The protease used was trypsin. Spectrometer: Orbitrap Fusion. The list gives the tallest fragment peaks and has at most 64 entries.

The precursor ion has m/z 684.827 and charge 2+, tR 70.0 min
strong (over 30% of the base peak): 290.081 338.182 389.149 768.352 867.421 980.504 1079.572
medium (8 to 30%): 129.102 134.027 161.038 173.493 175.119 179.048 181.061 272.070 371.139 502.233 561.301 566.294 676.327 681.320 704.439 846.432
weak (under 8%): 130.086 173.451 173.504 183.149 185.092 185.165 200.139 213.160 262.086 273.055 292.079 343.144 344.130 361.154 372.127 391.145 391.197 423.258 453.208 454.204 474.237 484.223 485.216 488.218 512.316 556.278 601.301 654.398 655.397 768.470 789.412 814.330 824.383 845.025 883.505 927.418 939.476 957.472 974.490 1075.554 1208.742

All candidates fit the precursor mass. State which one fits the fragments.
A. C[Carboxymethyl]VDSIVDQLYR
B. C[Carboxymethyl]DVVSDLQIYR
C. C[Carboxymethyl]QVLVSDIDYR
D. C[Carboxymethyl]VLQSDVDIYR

C, that is, C[Carboxymethyl]QVLVSDIDYR. Matched b and y fragment ions: 2 for A, 2 for B, 13 for C and 5 for D.

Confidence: 99%
Annotated peaks:
134.03 → a1
175.12 → y1
185.17 → int. VL-28
213.16 → int. VL
262.09 → a2
272.07 → b2-18
273.06 → b2-17
290.08 → b2
338.18 → y2
361.15 → a3
371.14 → b3-18
389.15 → b3
453.21 → y3
474.24 → a4
484.22 → b4-18
502.23 → b4
566.29 → y4
601.30 → b5
681.32 → y5
768.35 → y6
867.42 → y7
980.50 → y8
1079.57 → y9